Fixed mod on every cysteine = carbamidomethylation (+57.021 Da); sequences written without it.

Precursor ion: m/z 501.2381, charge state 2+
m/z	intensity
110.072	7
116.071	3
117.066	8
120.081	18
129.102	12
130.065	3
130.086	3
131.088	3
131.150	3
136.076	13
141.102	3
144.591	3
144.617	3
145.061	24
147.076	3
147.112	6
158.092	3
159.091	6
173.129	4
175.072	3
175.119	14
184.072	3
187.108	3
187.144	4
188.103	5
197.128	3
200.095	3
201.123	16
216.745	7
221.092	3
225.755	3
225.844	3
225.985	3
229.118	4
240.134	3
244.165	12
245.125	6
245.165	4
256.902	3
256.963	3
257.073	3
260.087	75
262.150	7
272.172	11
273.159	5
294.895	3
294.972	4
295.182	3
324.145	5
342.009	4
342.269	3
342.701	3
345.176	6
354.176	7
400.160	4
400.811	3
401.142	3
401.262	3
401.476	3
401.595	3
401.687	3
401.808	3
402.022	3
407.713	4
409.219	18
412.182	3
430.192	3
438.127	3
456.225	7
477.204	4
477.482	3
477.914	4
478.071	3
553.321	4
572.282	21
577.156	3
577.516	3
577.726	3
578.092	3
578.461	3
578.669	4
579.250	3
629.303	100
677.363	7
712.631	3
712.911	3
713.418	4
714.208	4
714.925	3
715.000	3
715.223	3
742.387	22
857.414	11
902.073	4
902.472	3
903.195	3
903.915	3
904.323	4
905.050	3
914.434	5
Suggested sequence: SGDLGYFSR, secure, 99%
Modifications: none | Molecular formula: C44H64N12O15 | Calculated monoisotopic mass: 1000.4614 Da | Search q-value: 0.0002 | Protein: Peptidyl-prolyl cis-trans isomerase (A0A0F7SGR6) | Organism: Phaffia rhodozyma | Neutral mass: 1000.462 Da | Order taken from the database: none
Ions assigned: 175.119 y1 | 262.150 y2 | 409.219 y3 | 572.282 y4 | 629.303 y5 | 742.387 y6 | 857.414 y7 | 914.434 y8 | 145.061 b2 | 260.087 b3 | 430.192 b5 | 158.092 y1-NH3 | 245.125 y2-NH3 | 412.182 b5-H2O | 117.066 a2 | 201.123 internal DL-CO | 221.092 internal GY | 229.118 internal DL | 120.081 Imm-F | 136.076 Imm-Y

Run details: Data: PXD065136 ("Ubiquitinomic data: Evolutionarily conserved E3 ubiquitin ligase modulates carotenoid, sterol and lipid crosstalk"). The sample under study is from Phaffia rhodozyma. Digestion: trypsin. The peptide ions were fragmented by HCD; the mass spectrometer was Q Exactive HF-X.